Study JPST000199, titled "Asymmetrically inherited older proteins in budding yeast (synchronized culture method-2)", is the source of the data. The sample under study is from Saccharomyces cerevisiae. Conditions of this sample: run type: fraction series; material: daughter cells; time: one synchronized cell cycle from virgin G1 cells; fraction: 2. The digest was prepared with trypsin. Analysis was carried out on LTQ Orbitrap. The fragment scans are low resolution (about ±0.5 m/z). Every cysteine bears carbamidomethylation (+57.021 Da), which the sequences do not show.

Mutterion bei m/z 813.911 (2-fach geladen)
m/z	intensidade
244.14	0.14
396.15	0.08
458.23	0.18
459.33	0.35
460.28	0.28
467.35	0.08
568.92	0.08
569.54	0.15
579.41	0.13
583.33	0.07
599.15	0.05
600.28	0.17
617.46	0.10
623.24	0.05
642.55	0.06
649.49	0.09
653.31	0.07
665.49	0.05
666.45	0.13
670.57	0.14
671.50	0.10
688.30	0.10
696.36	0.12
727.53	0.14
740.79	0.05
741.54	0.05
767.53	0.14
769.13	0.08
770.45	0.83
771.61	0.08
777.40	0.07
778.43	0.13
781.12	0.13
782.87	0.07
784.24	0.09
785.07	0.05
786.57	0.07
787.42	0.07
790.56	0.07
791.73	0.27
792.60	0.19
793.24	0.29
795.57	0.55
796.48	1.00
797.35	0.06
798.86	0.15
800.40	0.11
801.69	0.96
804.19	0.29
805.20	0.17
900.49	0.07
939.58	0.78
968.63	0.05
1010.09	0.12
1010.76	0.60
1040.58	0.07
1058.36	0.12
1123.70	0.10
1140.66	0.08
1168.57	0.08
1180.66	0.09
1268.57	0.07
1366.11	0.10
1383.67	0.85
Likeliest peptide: FGQNGIAPDGTPIDPK (99%)
Formula: C72H111N19O24 | Intensity explained: 32% | Cleavages seen: 10 of 15 | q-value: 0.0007 | Protein match: UPF0357 protein YCL012C (YCL012C, Q8J0M4) | Protein positions: 112-127 | Precursor neutral mass: 1625.807 Da
Annotation: 244.14 [y2]; 569.54 [y5]; 600.28 [b6-NH3]; 617.46 [b6]; 670.57 [y6]; 688.30 [b7]; 727.53 [y7]; 740.79 [y15++]; 767.53 [b8-H2O]; 900.49 [b9]; 939.58 [y9]; 1010.76 [y10]; 1040.58 [b11-H2O]; 1058.36 [b11]; 1123.70 [y11]; 1180.66 [y12]; 1268.57 [b13]; 1383.67 [b14]